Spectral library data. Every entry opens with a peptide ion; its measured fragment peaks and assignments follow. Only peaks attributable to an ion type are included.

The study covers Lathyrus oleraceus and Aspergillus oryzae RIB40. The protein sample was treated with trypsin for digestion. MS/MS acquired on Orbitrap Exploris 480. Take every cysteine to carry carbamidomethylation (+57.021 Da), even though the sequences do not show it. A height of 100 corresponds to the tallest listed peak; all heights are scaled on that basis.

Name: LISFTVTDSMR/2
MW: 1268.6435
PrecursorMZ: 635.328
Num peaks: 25
120.081 3 imm(F)
173.128 2 int(IS-CO)
175.120 4 y1+
199.180 67 a2+
201.124 3 int(IS)
207.113 9 int(SF-CO)
227.175 24 b2+
235.108 3 int(SF)
249.123 1 int(FT)
296.198 5 b3-H2O+
306.159 1 y2+
314.208 6 b3+
318.144 4 int(SFT-H2O)
336.156 3 int(SFT)
393.192 11 y3+
396.188 2 y7-H2O++
508.220 4 y4+
513.239 3 y9-H2O++
609.266 18 y5+
708.335 18 y6+
809.383 33 y7+
956.453 18 y8+
1025.470 7 y9-H2O+
1043.483 100 y9+
1156.569 4 y10+
Confidence: confident

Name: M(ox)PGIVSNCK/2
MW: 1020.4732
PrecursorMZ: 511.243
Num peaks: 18
129.102 64 y1-H2O+
130.087 32 y1-NH3+
133.042 24 imm(C(cam))
147.113 43 y1+
181.097 43 b2-CH4SO+
245.097 20 b2+
307.144 29 y2+
421.189 15 y3+
437.726 22 y8++
438.224 22 y8++ iso1
454.264 33 int(PGIVS)
479.246 100 precursor-CH4SO++
502.233 67 precursor-H2O++
508.219 76 y4+
607.289 75 y5+
720.369 15 y6+
777.397 66 y7+
874.448 44 y8+
Confidence: confident

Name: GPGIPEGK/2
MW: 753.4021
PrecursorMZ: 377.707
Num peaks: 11
127.087 50 a2+
129.102 20 y1-H2O+
155.082 26 b2+
204.134 31 y2+
212.103 30 b3+
227.102 11 int(PE)
297.193 33 a4+
325.192 9 b4+
349.197 18 y7++
430.229 100 y4+
600.338 26 y6+
Confidence: confident

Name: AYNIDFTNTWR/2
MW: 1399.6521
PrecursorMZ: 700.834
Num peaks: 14
120.081 15 imm(F)
136.076 49 imm(Y)
175.119 19 y1+
207.112 54 a2+
235.107 31 b2+
343.159 5 int(NID)
349.152 38 b3+
576.292 13 y4+
677.335 20 y5+
824.405 38 y6+
939.434 100 b8+
1052.511 30 y8+
1149.529 5 y9-NH3+
1166.564 28 y9+
Confidence: confident